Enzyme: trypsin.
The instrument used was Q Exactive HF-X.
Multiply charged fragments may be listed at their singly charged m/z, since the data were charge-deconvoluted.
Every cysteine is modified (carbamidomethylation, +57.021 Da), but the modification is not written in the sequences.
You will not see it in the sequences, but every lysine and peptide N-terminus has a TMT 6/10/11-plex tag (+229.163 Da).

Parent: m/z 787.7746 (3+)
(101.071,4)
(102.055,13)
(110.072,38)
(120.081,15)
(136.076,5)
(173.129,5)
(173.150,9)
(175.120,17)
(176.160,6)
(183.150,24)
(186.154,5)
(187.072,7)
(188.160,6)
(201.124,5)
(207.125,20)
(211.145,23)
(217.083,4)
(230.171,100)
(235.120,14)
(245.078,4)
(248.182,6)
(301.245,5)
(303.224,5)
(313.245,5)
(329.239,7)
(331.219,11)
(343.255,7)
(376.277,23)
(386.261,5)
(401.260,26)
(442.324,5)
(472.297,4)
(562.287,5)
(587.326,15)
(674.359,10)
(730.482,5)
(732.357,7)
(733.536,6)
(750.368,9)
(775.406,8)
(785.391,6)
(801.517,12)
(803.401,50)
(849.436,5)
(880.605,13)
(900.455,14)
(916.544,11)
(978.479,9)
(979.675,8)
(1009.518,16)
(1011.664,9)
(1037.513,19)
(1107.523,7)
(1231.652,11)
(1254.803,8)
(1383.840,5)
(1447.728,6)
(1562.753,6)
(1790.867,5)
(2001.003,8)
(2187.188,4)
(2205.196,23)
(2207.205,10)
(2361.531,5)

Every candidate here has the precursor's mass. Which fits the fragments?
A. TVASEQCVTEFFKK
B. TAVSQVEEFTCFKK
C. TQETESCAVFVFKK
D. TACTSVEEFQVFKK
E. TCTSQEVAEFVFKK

(D)
Matched b and y ions: 4 for A, 4 for B, 5 for C, 12 for D and 5 for E.

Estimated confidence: 0.99
Assignments: 376.277 -> y1, 733.536 -> y2, 880.605 -> y3, 979.675 -> y4, 1254.803 -> y6, 1383.840 -> y7, 331.219 -> b1, 562.287 -> b3, 750.368 -> b5, 849.436 -> b6, 978.479 -> b7, 1107.523 -> b8, 732.357 -> b5-H2O, 303.224 -> a1, 101.071 -> Q immonium, 102.055 -> E immonium, 120.081 -> F immonium, 230.171 -> cleaved tag